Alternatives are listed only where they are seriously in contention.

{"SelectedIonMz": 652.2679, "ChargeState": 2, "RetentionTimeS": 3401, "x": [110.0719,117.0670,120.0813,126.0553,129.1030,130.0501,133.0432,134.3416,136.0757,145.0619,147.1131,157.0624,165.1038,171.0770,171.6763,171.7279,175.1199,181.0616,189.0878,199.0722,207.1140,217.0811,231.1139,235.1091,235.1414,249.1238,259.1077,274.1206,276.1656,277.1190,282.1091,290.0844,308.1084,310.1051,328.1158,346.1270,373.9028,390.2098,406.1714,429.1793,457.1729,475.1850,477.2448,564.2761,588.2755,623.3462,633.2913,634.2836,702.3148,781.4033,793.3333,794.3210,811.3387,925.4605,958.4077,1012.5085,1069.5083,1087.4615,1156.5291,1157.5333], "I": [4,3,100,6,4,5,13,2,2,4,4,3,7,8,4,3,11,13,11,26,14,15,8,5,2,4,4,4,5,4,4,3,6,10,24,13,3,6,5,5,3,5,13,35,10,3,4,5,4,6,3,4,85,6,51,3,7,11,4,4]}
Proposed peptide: ESEFC[+57.0215]SSSNTR, confident, 99%
Formula: C50H78N16O23S
Precursor error: +5.1 ppm
Source protein: Triacylglycerol hydrolase DDHD2 (DDHD2, O94830)
Location: 466-476
Species: Homo sapiens
Measured neutral mass: 1302.521 Da
Marked peaks:
Imm-F 120.0813
Imm-C(cam) 133.0432
y1 175.1199
a2 189.0878
b2-H2O 199.0722
b2 217.0811
internal EF-CO 249.1238
internal EF-H2O 259.1077
y2 276.1656
internal EF 277.1190
internal FC[+57.0215] 308.1084
b3-H2O 328.1158
b3 346.1270
y3 390.2098
y7++ 406.1714
b4-H2O 475.1850
y4 477.2448
y5 564.2761
y6-H2O 633.2913
y6-NH3 634.2836
y7-H2O 793.3333
y7-NH3 794.3210
y7 811.3387
y8 958.4077
y9 1087.4615

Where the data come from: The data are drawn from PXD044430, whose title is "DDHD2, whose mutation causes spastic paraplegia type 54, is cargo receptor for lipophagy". In terms of species, the sample is from Homo sapiens. Experimental condition: strain: 293T; material: cell lysate; genotype: FLAG-DDHD2 overexpression; treatment: oleic acid; extract: anti-FLAG immunoprecipitation. Cleaved with trypsin. The mass spectrometer used was Orbitrap Fusion Lumos, with HCD as the fragmentation method.